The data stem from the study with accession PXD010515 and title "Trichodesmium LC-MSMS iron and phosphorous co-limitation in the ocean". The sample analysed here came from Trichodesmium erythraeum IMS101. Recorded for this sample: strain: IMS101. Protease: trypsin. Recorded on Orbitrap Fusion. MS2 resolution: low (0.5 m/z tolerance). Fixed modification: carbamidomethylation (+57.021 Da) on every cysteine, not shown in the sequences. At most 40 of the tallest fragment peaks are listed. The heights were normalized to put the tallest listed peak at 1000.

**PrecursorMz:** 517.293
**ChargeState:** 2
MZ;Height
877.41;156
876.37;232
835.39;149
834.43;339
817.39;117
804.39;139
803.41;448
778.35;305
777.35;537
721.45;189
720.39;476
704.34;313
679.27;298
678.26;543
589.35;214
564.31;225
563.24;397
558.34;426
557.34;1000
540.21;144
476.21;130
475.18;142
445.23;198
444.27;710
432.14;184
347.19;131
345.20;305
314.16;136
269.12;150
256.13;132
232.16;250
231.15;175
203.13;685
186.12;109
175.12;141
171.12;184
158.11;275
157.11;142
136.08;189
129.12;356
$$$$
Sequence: AGANYLVIGR
Posterior probability: 0.99
Competing matches: none
Mods: none; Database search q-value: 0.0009; Protein: Orotidine 5'-phosphate decarboxylase (pyrF, Q119B9); Protein's organism: Trichodesmium erythraeum; Observed mass: 1032.571 Da; Residues whose order the peaks leave open: A1-G2
Fragment assignments: 557.34 (y5); 444.27 (y4); 720.39 (y6); 558.34 (y5 13C); 129.12 (b2); 834.43 (y7); 345.20 (y3); 158.11 (y1-NH3); 232.16 (y2); 445.23 (y4 13C); 136.08 (imm(Y)); 721.45 (y6 13C); 835.39 (y7 13C); 157.11 (y1-H2O); 175.12 (y1); 314.16 (b4); 817.39 (y7-NH3)